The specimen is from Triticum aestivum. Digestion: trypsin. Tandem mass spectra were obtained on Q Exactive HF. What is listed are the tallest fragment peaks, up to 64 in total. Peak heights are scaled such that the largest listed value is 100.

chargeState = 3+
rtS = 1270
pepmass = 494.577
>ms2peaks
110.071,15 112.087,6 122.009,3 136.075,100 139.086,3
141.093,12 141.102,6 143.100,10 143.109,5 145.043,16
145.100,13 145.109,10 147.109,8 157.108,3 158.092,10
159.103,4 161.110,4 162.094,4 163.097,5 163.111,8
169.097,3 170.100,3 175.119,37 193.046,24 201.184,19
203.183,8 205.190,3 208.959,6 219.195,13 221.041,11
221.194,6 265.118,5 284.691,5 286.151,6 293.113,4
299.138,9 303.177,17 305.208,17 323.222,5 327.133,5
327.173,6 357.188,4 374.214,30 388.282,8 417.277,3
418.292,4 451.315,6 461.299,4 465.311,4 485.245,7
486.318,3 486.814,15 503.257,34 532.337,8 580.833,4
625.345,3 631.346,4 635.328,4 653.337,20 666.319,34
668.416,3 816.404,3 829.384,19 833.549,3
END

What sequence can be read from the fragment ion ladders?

For the precursor at m/z 494.577 in charge state 3+, the neutral mass is 1480.709 Da.

For the y series, read from the C-terminus and start from water plus a proton (19.018):
y1 175.119: +156.101 = R
y(n) 303.177: +128.058 = tentatively Q, or A + G, order unknown
y(n) 374.214: +71.037 = A
y(n) 503.257: +129.043 = E
y(n) 666.319: +163.062 = Y
y(n) 829.384: +163.065 = Y
Remaining mass between the last y ion and MH+: 652.33 = a gap, not read here

For the b series, read from the N-terminus and start from a proton (1.007):
b2 221.041: +220.034 = tentatively A + C(+45.99), order unknown
b3 653.337: +432.296 = K(+304.21)
b4 816.404: +163.067 = Y

Sequence with mass gaps: [220.034]K[+304.2054]YYEA[128.058]R.

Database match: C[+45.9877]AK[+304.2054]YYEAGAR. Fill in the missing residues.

220.034: C[+45.9877]A, 220.034 by calculation
128.058: GA, 128.059 by calculation
Calculated mass 1480.711 Da; observed 1480.709 Da.

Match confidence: confident
Assignments:
112.087	imm R-NH3
122.009	a1
136.075	imm Y
157.108	y1-H2O
158.092	y1-NH3
175.119	y1
193.046	a2
221.041	b2
265.118	internal YE-CO
286.151	y3-NH3
293.113	internal YE
299.138	internal YY-CO
303.177	y3
327.133	internal YY
327.173	b3 2+
357.188	y4-NH3
374.214	y4
485.245	y5-H2O
503.257	y5
625.345	a3
631.346	y8 2+
635.328	b3-H2O
653.337	b3
666.319	y6
816.404	b4
829.384	y7